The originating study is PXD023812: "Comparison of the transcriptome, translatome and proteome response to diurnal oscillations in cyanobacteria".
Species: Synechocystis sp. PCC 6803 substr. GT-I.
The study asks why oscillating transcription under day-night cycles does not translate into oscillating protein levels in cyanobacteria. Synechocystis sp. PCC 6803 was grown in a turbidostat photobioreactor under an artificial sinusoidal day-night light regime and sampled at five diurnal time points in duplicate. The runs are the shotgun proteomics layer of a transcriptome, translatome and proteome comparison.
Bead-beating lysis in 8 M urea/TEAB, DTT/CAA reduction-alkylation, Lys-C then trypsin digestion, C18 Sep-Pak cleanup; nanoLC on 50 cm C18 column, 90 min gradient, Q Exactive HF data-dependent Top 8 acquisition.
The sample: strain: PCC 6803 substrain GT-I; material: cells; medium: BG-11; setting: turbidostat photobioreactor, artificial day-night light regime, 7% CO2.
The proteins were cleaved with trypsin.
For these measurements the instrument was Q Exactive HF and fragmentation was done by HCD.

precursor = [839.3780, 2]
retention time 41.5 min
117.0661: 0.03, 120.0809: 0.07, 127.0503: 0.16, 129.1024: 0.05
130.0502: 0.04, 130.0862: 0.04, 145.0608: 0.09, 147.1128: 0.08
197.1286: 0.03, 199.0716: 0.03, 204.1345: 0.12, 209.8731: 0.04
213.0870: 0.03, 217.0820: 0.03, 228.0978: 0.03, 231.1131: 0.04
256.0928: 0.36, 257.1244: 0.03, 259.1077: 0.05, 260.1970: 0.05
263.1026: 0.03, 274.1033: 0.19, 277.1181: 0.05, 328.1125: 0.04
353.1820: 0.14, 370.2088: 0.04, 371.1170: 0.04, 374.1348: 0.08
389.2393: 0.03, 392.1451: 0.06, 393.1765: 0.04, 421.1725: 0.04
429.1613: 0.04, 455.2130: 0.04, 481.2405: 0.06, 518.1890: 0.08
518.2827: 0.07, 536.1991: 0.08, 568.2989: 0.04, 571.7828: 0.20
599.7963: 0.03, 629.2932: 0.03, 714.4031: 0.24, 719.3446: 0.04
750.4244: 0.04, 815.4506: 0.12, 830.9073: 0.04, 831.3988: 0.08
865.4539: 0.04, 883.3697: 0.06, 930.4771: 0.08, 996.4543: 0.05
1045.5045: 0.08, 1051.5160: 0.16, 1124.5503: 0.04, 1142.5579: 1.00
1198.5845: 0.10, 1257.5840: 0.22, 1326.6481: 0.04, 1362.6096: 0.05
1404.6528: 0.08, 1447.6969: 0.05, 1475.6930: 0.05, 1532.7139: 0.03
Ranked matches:
* GSEFDPDDTPVEEIK [0.99]
Mods: none; Calculated mass: 1676.7417 Da; Error: -0.2 ppm; Share of listed intensity explained: 74%; Protein: Ssr1114 protein (ssr1114, P74580); Residues: 44-58; Precursor neutral mass: 1676.741 Da; Residues the ladder does not order: G1-S2, P10-V11
Peak identities:
117.0661	a(2)
120.0809	Imm-F
127.0503	b(2)-H2O
129.1024	y(1)-H2O
130.0862	y(1)-NH3
145.0608	b(2)
147.1128	y(1)
197.1286	int(PV)
199.0716	int(SE-H2O)
213.0870	int(DP)
217.0820	int(SE)
256.0928	b(3)-H2O
259.1077	int(EF-H2O)
260.1970	y(2)
263.1026	int(FD)
274.1033	b(3)
277.1181	int(EF)
328.1125	int(DPD)
374.1348	int(EFD-H2O)
389.2393	y(3)
392.1451	int(EFD)
393.1765	a(4)
421.1725	b(4)
429.1613	int(PDDT)
455.2130	int(PVEE)
518.1890	b(5)-H2O
518.2827	y(4)
536.1991	b(5)
568.2989	int(PVEEI)
571.7828	y(10)++
629.2932	y(11)++
714.4031	y(6)
815.4506	y(7)
930.4771	y(8)
1045.5045	y(9)
1124.5503	y(10)-H2O
1142.5579	y(10)
1257.5840	y(11)
1404.6528	y(12)